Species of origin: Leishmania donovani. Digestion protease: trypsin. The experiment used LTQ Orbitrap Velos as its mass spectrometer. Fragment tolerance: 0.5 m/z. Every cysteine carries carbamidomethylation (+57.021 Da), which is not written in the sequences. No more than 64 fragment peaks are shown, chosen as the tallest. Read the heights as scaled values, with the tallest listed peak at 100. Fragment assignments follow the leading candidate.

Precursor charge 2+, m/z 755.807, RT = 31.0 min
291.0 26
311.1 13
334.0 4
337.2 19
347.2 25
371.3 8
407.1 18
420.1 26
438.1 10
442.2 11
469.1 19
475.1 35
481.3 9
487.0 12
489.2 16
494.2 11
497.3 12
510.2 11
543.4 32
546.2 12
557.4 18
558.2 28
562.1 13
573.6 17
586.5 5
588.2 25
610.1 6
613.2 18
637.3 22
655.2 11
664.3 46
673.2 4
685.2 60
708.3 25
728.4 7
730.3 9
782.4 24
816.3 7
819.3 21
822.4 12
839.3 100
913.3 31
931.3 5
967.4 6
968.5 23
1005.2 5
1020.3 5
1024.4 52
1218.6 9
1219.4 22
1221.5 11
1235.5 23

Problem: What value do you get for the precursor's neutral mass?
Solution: 1509.599 Da, the result of (m/z minus 1.00728) times 2.

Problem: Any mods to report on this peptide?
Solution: Modifications to report: none.

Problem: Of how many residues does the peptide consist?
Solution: Length: 15 residues.

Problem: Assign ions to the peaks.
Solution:
347.2	y3
475.1	y5
562.1	y6
782.4	y8
839.3	y9
420.1	y9²⁺
967.4	y10
1024.4	y11
1235.5	y13
487.0	b4
1221.5	b13
469.1	b4-H2O
655.2	b6-NH3
931.3	b9-H2O

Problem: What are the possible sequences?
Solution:
1. DCPNGQGGYSGAGDR	0.99

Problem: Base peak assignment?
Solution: The identity of the m/z 839.3 peak is y9: the last 9 residues (GGYSGAGDR), charge 1+.